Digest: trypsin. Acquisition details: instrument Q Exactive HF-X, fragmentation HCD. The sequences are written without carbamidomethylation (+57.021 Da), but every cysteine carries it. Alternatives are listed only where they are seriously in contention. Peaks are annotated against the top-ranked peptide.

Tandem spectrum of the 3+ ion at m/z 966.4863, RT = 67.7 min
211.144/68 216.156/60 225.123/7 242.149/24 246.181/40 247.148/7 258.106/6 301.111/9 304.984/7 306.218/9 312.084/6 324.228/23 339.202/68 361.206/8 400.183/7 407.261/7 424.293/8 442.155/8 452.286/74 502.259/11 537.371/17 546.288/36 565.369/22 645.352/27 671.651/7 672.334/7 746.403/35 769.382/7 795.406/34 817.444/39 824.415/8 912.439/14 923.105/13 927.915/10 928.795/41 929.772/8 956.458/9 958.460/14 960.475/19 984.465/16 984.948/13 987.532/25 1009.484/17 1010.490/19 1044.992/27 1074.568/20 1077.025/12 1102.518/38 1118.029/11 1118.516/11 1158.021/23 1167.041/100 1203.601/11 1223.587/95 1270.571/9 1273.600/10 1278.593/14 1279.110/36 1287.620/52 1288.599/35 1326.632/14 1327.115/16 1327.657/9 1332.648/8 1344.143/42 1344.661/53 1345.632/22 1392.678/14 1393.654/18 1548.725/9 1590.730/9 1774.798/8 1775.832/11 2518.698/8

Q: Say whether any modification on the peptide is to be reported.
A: Modifications to report: none.

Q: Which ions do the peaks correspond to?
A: 211.144 is b2, 242.149 is int LQ, 246.181 is y2, 301.111 is int GQD, 306.218 is b3-H2O, 324.228 is b3, 339.202 is int PLQ, 361.206 is y3, 400.183 is int VGQD, 424.293 is a4, 452.286 is b4, 537.371 is a5, 546.288 is y5, 565.369 is b5, 645.352 is y6, 746.403 is y7, 817.444 is y8, 912.439 is b16^2+, 960.475 is precursor-H2O^3+, 984.465 is b18^2+, 987.532 is y10, 1009.484 is y19^2+, 1044.992 is y20^2+, 1074.568 is y11, 1102.518 is y21^2+, 1118.029 is b21-H2O^2+, 1118.516 is b21-NH3^2+, 1158.021 is y22-H2O^2+, 1167.041 is y22^2+, 1203.601 is y12, 1223.587 is y23^2+, 1278.593 is y24-H2O^2+, 1279.110 is y24-NH3^2+, 1287.620 is y24^2+, 1326.632 is b25^2+, 1332.648 is y13, 1344.143 is y25^2+, 1392.678 is y26^2+, 1548.725 is y15

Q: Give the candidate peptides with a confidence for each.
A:
  LPLQIEDASRPESEEESGLATVGQDVK, almost certain, 99%

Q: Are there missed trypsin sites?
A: None.